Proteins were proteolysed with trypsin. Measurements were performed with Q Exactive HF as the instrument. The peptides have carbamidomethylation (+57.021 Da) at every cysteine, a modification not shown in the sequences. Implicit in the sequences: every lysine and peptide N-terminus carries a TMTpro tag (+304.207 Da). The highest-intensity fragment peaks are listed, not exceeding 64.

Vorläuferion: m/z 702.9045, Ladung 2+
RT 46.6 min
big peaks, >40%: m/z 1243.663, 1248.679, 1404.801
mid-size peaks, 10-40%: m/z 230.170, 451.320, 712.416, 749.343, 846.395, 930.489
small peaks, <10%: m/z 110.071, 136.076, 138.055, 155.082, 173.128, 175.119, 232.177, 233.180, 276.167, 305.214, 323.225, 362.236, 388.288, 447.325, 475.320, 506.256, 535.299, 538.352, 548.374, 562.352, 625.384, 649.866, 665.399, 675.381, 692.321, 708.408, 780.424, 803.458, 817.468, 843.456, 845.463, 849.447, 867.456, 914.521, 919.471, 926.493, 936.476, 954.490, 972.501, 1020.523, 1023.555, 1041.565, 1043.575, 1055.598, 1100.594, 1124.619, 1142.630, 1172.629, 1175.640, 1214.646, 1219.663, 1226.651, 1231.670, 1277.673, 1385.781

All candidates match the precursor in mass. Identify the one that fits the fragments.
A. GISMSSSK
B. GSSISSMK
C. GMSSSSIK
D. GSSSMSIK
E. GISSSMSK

A; GISMSSSK. For the b and y ions, the match counts are 13 for A, 4 for B, 4 for C, 4 for D and 10 for E.

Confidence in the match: high, 99%
Peaks accounted for: 1404.801: prec, 930.489: y6, 451.320: y1, 712.416: y4, 362.236: b1, 562.352: b3, 780.424: b5, 305.214: cleaved tag, 475.320: b2, 625.384: y3, 843.456: y5, 538.352: y2, 867.456: b6, 447.325: a2, 954.490: b7, 1043.575: y7, 675.381: b4-H2O, 849.447: b6-H2O, 936.476: b7-H2O, 926.493: a7